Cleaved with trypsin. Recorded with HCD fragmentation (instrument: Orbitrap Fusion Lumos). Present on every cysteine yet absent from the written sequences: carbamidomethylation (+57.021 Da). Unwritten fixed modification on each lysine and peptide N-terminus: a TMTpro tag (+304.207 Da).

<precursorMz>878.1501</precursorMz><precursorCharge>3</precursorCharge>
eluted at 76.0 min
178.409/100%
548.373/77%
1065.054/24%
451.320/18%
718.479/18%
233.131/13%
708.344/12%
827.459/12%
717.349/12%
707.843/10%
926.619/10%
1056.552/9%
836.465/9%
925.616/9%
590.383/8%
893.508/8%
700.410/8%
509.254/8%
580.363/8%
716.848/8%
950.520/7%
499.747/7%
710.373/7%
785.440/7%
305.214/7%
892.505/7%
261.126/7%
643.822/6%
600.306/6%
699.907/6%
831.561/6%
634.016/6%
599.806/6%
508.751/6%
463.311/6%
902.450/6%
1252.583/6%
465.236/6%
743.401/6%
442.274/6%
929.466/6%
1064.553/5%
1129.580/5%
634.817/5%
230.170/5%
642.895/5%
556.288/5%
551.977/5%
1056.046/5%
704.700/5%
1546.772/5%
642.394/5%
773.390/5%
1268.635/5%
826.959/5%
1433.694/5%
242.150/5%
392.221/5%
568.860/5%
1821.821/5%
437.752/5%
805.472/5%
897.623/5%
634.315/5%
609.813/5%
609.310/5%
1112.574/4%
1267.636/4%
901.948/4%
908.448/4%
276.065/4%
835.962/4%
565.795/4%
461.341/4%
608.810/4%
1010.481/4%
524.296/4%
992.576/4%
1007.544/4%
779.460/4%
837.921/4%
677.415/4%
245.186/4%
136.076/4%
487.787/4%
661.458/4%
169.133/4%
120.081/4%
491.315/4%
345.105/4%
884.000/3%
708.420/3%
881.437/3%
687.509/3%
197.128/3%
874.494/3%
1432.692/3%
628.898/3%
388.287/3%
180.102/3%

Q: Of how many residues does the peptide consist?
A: The peptide is 19 residues long.

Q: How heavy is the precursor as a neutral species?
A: Applying (m/z − 1.00728) × 3 yields 2631.428 Da.

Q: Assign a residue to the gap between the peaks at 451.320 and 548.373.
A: The step is 97.053; proline (P) has residue mass 97.053 and matches it.

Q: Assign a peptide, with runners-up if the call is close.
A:
1) HSVDGESLSSELQQLGLPK (0.99)

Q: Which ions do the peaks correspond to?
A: 305.214 is whole tag | 442.274 is b1 | 451.320 is y1 | 465.236 is b6++ | 499.747 is b7-H2O++ | 508.751 is b7++ | 548.373 is y2 | 556.288 is b8-H2O++ | 599.806 is b9-H2O++ | 600.306 is b9-H2O++ iso1 | 608.810 is b9++ | 609.310 is b9++ iso1 | 609.813 is b9++ iso2 | 661.458 is y3 | 700.410 is y10-NH3++ | 707.843 is b11-H2O++ | 708.344 is b11-H2O++ iso1 | 716.848 is b11++ | 717.349 is b11++ iso1 | 718.479 is y4 | 743.401 is b4 | 773.390 is b12++ | 831.561 is y5 | 929.466 is b6 | 1129.580 is b8 | 1432.692 is b11 | 1433.694 is b11 iso1

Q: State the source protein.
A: COMM domain-containing protein 4 (COMMD4, Q9H0A8), residues 82 to 100.